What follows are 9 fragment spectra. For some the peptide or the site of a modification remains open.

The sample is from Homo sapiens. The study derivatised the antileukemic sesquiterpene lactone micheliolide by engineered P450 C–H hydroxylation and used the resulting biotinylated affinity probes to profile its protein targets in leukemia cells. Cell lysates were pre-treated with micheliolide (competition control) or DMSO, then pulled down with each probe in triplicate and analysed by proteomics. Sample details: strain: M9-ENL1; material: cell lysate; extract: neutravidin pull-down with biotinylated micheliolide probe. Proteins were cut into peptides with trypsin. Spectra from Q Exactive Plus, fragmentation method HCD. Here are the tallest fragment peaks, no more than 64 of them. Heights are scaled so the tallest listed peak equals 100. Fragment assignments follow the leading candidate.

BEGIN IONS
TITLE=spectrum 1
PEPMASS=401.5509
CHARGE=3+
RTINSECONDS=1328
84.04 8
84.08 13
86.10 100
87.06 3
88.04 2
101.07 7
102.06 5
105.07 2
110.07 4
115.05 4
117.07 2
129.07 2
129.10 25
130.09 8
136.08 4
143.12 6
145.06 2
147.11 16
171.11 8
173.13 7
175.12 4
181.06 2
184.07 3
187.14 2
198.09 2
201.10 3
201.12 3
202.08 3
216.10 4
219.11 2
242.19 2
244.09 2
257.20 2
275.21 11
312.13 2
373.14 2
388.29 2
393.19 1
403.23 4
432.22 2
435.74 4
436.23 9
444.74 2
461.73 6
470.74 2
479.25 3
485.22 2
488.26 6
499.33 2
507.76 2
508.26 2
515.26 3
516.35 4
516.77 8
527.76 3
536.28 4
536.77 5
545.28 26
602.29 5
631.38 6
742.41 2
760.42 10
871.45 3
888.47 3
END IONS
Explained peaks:
84.04 → immonium E-H2O
84.08 → immonium K-NH3
86.10 → immonium L/I
101.07 → a(1)
102.06 → immonium E
129.10 → y(1)-H2O
130.09 → y(1)-NH3
147.11 → y(1)
435.74 → b(8) 2+
479.25 → y(9)-H2O 2+
488.26 → y(9) 2+
742.41 → b(7)
Candidates, best first:
1. QVGEIKSQEGK (0.60)
2. other (0.40)

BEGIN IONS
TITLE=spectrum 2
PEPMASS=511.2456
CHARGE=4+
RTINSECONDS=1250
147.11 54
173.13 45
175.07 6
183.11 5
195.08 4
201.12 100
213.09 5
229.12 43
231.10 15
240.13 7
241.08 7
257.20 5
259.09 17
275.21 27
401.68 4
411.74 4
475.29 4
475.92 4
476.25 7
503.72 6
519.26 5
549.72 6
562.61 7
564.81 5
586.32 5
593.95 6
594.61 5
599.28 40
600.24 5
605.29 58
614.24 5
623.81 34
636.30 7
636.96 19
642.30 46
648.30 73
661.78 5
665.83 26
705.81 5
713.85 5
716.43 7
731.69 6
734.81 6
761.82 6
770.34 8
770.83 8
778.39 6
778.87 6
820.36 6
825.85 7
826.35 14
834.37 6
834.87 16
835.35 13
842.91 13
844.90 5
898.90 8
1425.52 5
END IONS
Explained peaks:
147.11 → y(1)
201.12 → a(2)
229.12 → b(2)
231.10 → internal EE-CO
241.08 → internal EE-H2O
257.20 → y(2)-H2O
259.09 → internal EE
275.21 → y(2)
475.29 → y(4)
476.25 → y(11) 3+
519.26 → y(12) 3+
586.32 → y(5)-NH3
605.29 → y(14) 3+
648.30 → y(15) 3+
713.85 → y(11) 2+
716.43 → y(6)
778.39 → y(12) 2+
842.91 → y(13) 2+
Candidates, best first:
1. VEEEEERC[Carbamidomethyl]QHLQAEKK (0.99)
Modifications: carbamidomethylation on C8
Theoretical neutral mass: 2040.9535 Da

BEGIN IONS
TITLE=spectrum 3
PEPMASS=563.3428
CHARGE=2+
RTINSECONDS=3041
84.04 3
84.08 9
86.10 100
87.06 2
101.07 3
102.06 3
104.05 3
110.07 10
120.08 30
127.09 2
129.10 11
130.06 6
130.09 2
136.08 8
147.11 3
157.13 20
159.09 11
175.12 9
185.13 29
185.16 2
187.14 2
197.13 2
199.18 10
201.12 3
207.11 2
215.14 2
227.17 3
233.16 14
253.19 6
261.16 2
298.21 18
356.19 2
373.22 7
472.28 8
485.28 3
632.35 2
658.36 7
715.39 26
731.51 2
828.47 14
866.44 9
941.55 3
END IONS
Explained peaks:
86.10 → immonium L/I
157.13 → a(2)
159.09 → immonium W
175.12 → y(1)
185.13 → b(2)
197.13 → internal VP
199.18 → internal LL-CO
227.17 → internal LL
298.21 → b(3)
356.19 → y(3)-NH3
373.22 → y(3)
472.28 → y(4)
658.36 → y(5)
715.39 → y(6)
828.47 → y(7)
941.55 → y(8)
Candidates, best first:
1. ALLLGWVPTR (0.99)
Modifications: none
Theoretical neutral mass: 1124.6706 Da

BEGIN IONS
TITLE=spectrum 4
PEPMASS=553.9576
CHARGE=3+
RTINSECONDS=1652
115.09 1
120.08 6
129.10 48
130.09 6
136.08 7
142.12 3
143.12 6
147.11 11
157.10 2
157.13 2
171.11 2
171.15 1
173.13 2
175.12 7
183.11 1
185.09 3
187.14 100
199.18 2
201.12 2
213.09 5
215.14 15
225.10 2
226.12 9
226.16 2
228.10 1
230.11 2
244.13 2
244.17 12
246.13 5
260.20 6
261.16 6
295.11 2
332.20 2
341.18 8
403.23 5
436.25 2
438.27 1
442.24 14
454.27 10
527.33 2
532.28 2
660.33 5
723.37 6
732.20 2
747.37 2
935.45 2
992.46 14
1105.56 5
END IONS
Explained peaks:
129.10 → y(1)-H2O
130.09 → y(1)-NH3
143.12 → internal IG-CO
147.11 → y(1)
171.11 → internal IG
185.09 → internal PD-CO
187.14 → a(2)
213.09 → internal PD
215.14 → b(2)
244.13 → y(2)-NH3
261.16 → y(2)
332.20 → y(3)
341.18 → internal PDK
403.23 → y(4)
454.27 → internal IPDK
532.28 → y(5)
660.33 → y(7)
723.37 → y(15) 2+
747.37 → y(8)
935.45 → y(10)
992.46 → y(11)
1105.56 → y(12)
Candidates, best first:
1. TIPDKIGSTSGAEAANK (0.99)
Modifications: none
Theoretical neutral mass: 1658.8475 Da

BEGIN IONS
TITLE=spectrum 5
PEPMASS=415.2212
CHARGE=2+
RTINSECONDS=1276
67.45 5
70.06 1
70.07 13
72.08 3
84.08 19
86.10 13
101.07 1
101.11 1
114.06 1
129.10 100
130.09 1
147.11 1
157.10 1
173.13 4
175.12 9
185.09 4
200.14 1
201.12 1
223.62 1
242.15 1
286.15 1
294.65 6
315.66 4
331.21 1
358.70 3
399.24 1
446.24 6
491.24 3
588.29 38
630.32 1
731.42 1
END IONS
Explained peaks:
70.07 → immonium P
72.08 → immonium V
84.08 → immonium K-NH3
101.11 → immonium K
114.06 → b(1)
175.12 → y(1)
242.15 → b(2)
294.65 → y(5) 2+
331.21 → y(3)
358.70 → y(6) 2+
491.24 → y(4)
588.29 → y(5)
Candidates, best first:
1. [Acetyl]-AKPC[Carbamidomethyl]GVR (0.99)
Modifications: acetylation on the N-terminus and carbamidomethylation on C4
Theoretical neutral mass: 828.4276 Da

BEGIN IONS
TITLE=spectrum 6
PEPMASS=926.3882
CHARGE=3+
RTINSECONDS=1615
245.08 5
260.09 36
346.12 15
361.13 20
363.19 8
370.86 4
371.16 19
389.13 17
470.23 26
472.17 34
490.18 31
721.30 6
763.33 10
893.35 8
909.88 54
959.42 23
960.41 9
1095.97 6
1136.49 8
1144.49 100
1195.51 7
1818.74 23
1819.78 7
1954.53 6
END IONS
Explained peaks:
245.08 → internal DE
260.09 → b(3)
346.12 → internal DET
361.13 → a(4)
363.19 → y(3)
371.16 → internal PGSE
389.13 → b(4)
470.23 → internal PGSEV
472.17 → b(5)-H2O
490.18 → b(5)
721.30 → y(6)
893.35 → y(8)
909.88 → y(17) 2+
959.42 → y(18) 2+
1095.97 → y(21) 2+
1144.49 → y(22) 2+
1818.74 → y(17)
Candidates, best first:
1. SGDETPGSEVPGDKAAEEQGDDQDSEK (0.90)
Modifications: none
Theoretical neutral mass: 2776.1431 Da

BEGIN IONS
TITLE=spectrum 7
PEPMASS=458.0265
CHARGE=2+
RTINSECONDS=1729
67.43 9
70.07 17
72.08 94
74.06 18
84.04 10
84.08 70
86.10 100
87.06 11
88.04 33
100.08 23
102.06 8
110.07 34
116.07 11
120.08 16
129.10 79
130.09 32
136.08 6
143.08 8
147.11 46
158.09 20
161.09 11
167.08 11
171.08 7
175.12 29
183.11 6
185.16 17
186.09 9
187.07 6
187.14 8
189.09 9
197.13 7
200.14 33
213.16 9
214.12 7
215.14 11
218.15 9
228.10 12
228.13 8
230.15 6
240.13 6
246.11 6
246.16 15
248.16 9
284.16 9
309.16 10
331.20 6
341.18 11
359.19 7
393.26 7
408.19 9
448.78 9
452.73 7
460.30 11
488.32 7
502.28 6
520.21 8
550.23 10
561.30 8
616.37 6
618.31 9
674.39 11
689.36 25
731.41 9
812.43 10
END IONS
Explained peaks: no ion series assigned
Candidates, best first: no reliable match

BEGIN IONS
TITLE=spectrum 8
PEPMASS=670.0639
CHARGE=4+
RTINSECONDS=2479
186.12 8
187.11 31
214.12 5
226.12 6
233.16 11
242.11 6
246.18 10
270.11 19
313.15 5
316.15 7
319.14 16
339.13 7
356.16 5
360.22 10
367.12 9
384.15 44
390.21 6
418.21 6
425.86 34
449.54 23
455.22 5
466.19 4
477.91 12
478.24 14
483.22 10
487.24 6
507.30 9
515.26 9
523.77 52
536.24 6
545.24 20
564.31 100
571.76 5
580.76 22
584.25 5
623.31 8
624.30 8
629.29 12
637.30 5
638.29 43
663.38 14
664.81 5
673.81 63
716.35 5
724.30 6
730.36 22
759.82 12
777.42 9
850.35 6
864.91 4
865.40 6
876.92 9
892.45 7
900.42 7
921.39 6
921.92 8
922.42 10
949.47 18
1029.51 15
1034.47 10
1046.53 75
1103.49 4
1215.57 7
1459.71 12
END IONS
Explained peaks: no ion series assigned
Candidates, best first: unknown

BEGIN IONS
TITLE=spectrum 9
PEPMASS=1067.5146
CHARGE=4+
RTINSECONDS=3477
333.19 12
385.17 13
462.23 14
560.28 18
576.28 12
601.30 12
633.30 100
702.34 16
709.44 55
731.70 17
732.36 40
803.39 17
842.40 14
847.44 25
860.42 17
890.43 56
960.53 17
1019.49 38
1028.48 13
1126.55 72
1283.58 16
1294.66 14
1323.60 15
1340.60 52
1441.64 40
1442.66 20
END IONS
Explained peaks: no ion series assigned
Candidates, best first: none found